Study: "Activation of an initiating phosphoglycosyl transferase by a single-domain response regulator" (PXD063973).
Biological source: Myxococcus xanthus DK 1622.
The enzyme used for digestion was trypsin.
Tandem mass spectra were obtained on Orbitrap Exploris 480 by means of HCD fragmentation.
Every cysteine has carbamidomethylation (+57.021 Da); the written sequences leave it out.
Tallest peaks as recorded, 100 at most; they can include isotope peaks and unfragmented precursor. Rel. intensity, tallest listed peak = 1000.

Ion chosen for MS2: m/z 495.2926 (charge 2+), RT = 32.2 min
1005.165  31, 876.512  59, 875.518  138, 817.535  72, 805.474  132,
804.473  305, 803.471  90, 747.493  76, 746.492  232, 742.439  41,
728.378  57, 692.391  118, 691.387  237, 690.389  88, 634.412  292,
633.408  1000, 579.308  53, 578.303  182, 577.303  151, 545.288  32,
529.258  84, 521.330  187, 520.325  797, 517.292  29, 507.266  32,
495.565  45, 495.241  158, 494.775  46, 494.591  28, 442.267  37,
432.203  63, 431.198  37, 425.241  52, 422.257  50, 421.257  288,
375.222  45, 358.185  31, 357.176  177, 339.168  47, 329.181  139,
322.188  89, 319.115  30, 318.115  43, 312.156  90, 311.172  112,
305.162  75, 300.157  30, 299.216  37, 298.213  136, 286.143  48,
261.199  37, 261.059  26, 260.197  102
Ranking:
  GDALLVVFR (99%)
Modified residues: none
Elemental formula: C46H76N12O12
Precursor mass error: +0.1 ppm
Stretches of unproven order: G1-D2, F8-R9
Matched peaks: internal DAL (300.157), y2-NH3+ (305.162), y2+ (322.188), a4+ (329.181), b4-H2O+ (339.168), b4+ (357.176), y3+ (421.257), y3+ iso1 (422.257), y4+ (520.325), y4+ iso1 (521.330), y5+ (633.408), y5+ iso1 (634.412), y6+ (746.492), y6+ iso1 (747.493), y7+ (817.535)
Likely also present: LALLAMDLK (2+), giving y2+ (260.197), b3+ (298.213), y3+ (375.222), y5+ (577.303), y6+ (690.389), y7+ (803.471)